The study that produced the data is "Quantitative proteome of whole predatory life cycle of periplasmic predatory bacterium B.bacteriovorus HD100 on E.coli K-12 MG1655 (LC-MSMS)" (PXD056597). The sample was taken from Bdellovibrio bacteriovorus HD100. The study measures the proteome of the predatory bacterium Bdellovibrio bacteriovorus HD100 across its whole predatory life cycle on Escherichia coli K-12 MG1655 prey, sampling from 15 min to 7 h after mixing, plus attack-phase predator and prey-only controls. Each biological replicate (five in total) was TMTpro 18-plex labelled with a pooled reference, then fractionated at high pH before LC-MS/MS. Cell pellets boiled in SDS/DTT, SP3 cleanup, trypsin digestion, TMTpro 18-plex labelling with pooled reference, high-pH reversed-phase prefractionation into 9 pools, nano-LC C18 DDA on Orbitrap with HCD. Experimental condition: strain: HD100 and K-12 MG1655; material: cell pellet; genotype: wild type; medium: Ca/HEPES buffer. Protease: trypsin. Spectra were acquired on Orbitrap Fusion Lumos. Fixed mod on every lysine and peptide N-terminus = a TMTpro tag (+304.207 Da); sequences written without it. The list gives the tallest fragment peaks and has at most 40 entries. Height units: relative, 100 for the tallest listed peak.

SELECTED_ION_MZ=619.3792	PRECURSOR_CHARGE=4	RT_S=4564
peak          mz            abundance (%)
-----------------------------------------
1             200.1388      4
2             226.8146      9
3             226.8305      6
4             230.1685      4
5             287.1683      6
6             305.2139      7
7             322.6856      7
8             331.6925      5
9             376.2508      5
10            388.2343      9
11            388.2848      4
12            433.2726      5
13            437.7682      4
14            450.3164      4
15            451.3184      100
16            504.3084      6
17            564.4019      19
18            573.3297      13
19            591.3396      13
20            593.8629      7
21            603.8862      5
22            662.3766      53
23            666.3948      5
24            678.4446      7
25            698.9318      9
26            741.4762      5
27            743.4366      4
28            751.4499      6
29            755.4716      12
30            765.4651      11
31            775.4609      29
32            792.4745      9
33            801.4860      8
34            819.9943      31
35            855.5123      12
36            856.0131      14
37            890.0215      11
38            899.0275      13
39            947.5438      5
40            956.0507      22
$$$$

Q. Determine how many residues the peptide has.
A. Length: 19 residues.

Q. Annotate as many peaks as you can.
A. 451.3184 -> y1 +K; 564.4019 -> y2 +I; 678.4446 -> y3 +N; 751.4499 -> y11²⁺; 376.2508 -> b1 +A; 433.2726 -> b2 +G; 504.3084 -> b3 +A; 591.3396 -> b4 +S; 662.3766 -> b5 +A; 775.4609 -> b6 +L; 593.8629 -> b10²⁺; 698.9318 -> b12²⁺ +PI; 755.4716 -> b13²⁺ +L; 819.9943 -> b14²⁺ +E; 855.5123 -> b15²⁺ +A; 899.0275 -> b16²⁺ +S; 956.0507 -> b17²⁺ +N; 947.5438 -> y6-H2O; 792.4745 -> y12-NH3²⁺; 573.3297 -> b4-H2O; 890.0215 -> b16-H2O²⁺; 305.2139 -> intact tag; 856.0131 -> b15²⁺ 13C

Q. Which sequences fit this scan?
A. AGASALVVGRPILEASNIK, probability 99%